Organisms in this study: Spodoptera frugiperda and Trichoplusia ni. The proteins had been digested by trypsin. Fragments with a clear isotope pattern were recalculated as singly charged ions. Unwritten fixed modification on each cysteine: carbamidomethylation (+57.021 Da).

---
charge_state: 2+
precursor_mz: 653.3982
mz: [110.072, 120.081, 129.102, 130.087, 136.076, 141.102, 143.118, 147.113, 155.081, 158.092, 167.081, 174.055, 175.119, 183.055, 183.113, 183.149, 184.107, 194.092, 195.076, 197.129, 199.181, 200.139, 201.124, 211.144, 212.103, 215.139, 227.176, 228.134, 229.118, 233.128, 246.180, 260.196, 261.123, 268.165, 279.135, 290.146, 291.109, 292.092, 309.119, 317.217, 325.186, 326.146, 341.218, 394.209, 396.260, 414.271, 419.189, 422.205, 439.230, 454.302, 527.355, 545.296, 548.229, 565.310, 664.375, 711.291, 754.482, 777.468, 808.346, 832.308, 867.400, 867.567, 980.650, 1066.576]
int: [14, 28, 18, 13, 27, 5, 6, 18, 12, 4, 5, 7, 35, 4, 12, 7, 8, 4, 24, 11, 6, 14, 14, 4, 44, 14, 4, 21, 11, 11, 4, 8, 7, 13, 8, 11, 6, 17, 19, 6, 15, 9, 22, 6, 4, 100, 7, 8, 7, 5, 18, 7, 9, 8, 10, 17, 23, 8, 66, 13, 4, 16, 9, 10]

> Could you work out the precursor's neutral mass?
From (m/z − 1.00728) × 2 we get 1304.782 Da.

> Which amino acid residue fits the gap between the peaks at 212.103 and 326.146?
The peaks are 114.043 apart, matching asparagine (N) with residue mass 114.043.

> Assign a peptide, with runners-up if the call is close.
NPNLINILPGLK
Est. probability: 99%

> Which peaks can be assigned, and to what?
129.102: y1-H2O
130.087: y1-NH3
147.113: y1
184.107: a2
194.092: b2-H2O
195.076: b2-NH3
212.103: b2
260.196: y2
268.165: LPG internal
309.119: b3-NH3
317.217: y3
325.186: PNL internal
326.146: b3
341.218: NLI internal
396.260: y4-H2O
414.271: y4
422.205: b4-NH3
439.230: b4
454.302: LINI internal
527.355: y5
754.482: y7
867.567: y8
980.650: y9

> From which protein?
Centromere protein J (LOC118275062, A0A9R0DCX4, Spodoptera frugiperda), residues 482 to 493 (shared; other genes: 1).